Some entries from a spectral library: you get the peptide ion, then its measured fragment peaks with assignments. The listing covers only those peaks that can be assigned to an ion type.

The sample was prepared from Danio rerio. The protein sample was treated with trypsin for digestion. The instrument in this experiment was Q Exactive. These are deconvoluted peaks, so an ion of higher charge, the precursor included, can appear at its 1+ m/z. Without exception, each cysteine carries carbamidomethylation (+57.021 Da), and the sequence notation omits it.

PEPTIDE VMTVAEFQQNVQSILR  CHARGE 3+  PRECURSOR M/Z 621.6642
```text
101.071 (33) (immonium Q)
102.055 (22) (immonium E)
120.081 (98) (immonium F)
173.128 (41) (internal-TV-CO)
175.119 (50) (y1)
201.087 (16) (internal-AE)
201.123 (34) (internal-TV)
203.121 (78) (a2)
231.116 (43) (b2)
272.159 (13) (internal-TVA)
276.134 (21) (internal-FQ)
288.203 (25) (y2)
314.153 (30) (b3-H2O)
332.163 (19) (b3)
488.319 (49) (y4)
598.365 (15) (y5-H2O)
599.354 (13) (y5-NH3)
616.376 (100) (y5)
715.447 (39) (y6)
829.487 (58) (y7)
940.520 (18) (y8-NH3)
957.547 (42) (y8)
1067.595 (12) (y9-H2O)
```
Confidence: 99%

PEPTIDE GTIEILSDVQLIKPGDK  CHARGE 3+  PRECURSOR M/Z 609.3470
```text
101.071 (13) (immonium Q)
102.055 (13) (immonium E)
129.102 (35) (y1-H2O)
130.086 (13) (y1-NH3)
131.082 (18) (a2)
141.066 (14) (b2-H2O)
147.113 (29) (y1)
159.076 (19) (b2)
187.144 (14) (internal-TI-CO)
197.129 (17) (internal-TI-H2O)
215.139 (59) (internal-TI)
228.134 (13) (internal-VQ)
243.133 (73) (internal-IE)
254.149 (54) (b3-H2O)
272.161 (12) (b3)
298.139 (11) (internal-LSD-H2O)
316.150 (16) (internal-LSD)
356.217 (16) (internal-IEI)
373.207 (14) (a4)
383.193 (15) (b4-H2O)
401.201 (25) (b4)
416.213 (100) (y4)
544.310 (53) (y5)
656.877 (53) (y12 2+)
770.476 (36) (y7)
881.504 (25) (y8-NH3)
898.527 (40) (y8)
997.606 (14) (y9)
1199.656 (99) (y11)
1425.835 (56) (y13)
1554.873 (35) (y14)
```
Confidence: 99%

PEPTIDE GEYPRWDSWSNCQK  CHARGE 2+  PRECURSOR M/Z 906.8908
```text
101.071 (2) (immonium Q)
129.102 (10) (y1-H2O)
130.086 (5) (y1-NH3)
133.043 (3) (immonium C(cam))
136.076 (11) (immonium Y)
147.113 (7) (y1)
159.077 (2) (a2)
159.092 (3) (immonium W)
187.071 (2) (b2)
257.162 (3) (y2-H2O)
258.145 (6) (y2-NH3)
275.172 (4) (y2)
289.097 (3) (internal-CQ)
435.201 (7) (y3)
549.246 (2) (y4)
603.291 (2) (b5)
636.277 (3) (y5)
897.886 (2) (prec-H2O 2+)
904.393 (8) (b7)
909.389 (5) (y7)
991.427 (2) (b8)
1177.504 (6) (b9)
1264.533 (4) (b10)
1378.573 (8) (b11)
1463.648 (5) (y11)
1608.700 (2) (y12-H2O)
1626.702 (10) (y12)
1666.664 (4) (b13)
1812.771 (100) (prec)
```
Confidence: 99%

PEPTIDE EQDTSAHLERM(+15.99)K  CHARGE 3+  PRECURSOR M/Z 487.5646
```text
102.055 (28) (a1)
110.072 (51) (immonium H)
129.102 (37) (y1-H2O)
147.113 (20) (y1)
240.098 (74) (b2-H2O)
515.293 (17) (y4-CH4SO)
579.291 (18) (y4)
628.377 (36) (y5-CH4SO)
692.374 (33) (y5)
765.436 (63) (y6-CH4SO)
829.435 (64) (y6)
836.471 (27) (y7-CH4SO)
900.473 (37) (y7)
923.505 (54) (y8-CH4SO)
987.502 (91) (y8)
1024.553 (51) (y9-CH4SO)
1088.550 (74) (y9)
1139.580 (95) (y10-CH4SO)
1185.564 (33) (y10-H2O)
1203.576 (100) (y10)
1314.606 (41) (y11-NH3)
```
Confidence: 99%